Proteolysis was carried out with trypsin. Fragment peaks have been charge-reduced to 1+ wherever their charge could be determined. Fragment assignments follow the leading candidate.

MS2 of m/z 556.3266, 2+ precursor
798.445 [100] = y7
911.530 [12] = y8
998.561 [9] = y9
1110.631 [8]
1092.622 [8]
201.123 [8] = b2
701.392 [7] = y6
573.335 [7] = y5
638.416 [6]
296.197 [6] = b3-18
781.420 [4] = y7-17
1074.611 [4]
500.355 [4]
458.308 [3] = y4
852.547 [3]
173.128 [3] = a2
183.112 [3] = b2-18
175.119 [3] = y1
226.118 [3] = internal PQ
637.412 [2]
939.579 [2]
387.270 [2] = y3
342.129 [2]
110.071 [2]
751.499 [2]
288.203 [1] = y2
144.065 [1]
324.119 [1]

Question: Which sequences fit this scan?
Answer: ISLPQDAVLR
Match probability: 99%

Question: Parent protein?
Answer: KH domain-containing protein At4g18375-like (LOC104240439, A0A1U7Y474, Nicotiana sylvestris), residues 375 to 384 (shared; other genes: 2).

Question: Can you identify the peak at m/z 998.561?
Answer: For m/z 998.561, the assignment is y9: the last 9 residues (SLPQDAVLR), charge 1+.

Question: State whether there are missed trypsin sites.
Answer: Zero missed sites.

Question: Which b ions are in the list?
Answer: b2.